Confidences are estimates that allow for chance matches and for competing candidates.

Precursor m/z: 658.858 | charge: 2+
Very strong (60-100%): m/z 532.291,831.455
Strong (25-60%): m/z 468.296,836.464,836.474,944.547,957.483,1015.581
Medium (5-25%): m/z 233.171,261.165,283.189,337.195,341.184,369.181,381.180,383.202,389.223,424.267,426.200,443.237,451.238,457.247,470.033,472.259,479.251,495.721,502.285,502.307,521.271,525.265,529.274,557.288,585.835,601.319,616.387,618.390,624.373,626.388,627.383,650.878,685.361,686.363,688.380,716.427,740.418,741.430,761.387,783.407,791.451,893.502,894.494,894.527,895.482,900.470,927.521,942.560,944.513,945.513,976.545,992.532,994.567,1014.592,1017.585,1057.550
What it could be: {"FLVGPDGVPIM[Oxidation]R": "98%"}
Monoisotopic mass: 1315.6958 Da; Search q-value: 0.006; Observed mass: 1315.701 Da
Fragment assignments: 532.29 (y4) | 957.48 (y9) | 836.47 (y8-CH4SO) | 468.30 (y4-CH4SO) | 900.47 (y8) | 479.25 (y9²⁺) | 688.38 (y6) | 686.36 (b7) | 233.17 (a2) | 261.17 (b2)

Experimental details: Digested with trypsin.